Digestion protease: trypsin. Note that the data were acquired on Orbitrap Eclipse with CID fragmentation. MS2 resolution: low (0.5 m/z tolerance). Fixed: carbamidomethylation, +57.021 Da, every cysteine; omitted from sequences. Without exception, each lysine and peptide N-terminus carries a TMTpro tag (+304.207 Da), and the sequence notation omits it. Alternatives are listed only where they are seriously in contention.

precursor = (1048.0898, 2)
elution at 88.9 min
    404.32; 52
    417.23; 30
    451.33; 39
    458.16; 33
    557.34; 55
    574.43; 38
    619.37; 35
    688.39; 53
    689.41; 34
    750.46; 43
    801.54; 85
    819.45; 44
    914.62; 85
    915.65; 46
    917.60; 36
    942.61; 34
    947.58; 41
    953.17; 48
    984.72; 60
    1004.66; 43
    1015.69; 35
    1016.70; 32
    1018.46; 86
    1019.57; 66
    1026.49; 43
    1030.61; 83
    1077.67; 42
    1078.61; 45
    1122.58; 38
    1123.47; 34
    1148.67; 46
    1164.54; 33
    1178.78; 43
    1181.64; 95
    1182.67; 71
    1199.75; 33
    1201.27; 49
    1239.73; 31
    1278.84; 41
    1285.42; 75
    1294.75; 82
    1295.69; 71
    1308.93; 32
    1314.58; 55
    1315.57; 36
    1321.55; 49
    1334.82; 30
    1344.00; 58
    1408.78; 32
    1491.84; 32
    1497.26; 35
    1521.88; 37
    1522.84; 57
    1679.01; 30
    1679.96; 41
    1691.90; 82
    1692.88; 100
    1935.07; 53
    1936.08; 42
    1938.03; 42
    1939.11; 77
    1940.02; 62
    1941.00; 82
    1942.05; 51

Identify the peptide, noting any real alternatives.
VGLNLLYAQTVSDIER [almost certain, 99%]

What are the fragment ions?
417.23 (y3 +IER); 619.37 (y5 +SD); 819.45 (y7 +TV); 947.58 (y8 +Q); 1018.46 (y9 +A); 1181.64 (y10 +Y); 1294.75 (y11 +L); 1521.88 (y13 +NL); 1691.90 (y15 +GL); 404.32 (b1 +V); 574.43 (b3 +GL); 688.39 (b4 +N); 801.54 (b5 +L); 914.62 (b6 +L); 1077.67 (b7 +Y); 1148.67 (b8 +A); 1679.01 (b13); 915.65 (b6+i); 1019.57 (y9+i); 1182.67 (y10+i); 1295.69 (y11+i); 1692.88 (y15+i)

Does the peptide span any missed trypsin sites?
Missed cleavages: none.

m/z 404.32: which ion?
m/z 404.32 = b1; the first residue (V), charge 1+.